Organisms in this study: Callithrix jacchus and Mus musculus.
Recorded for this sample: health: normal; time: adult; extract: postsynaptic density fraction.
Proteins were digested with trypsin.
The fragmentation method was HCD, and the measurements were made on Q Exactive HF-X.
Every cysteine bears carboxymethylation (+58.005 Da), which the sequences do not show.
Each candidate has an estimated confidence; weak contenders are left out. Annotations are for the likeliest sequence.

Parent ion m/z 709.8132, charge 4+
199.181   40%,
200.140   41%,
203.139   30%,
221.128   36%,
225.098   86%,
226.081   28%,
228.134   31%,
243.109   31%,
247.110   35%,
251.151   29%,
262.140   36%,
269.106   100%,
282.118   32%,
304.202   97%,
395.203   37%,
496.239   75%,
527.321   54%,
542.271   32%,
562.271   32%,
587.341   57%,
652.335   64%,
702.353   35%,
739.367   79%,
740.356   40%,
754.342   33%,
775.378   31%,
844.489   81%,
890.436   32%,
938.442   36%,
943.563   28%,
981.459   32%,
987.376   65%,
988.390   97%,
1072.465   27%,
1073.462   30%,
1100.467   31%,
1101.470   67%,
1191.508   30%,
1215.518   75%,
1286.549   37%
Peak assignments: 262.14: y2; 496.24: y4; 652.34: y6; 739.37: y7; 981.46: y9; 269.11: b2; 1072.47: b8; 1073.46: b8 isotope
Rank 1: HMWFDNQIHEADTTENQSGVSFDK
Assignment confidence: 0.90
Formula: C122H174N34O43S | Precursor mass error: +1.5 ppm | Explained intensity: 23% | Cleavages seen: 7 of 23 | Measured neutral mass: 2835.224 Da | Stretches of unproven order: H1-M2, W3-I8, H9-E15, N16-Q17, G19-V20, S21-F22, D23-K24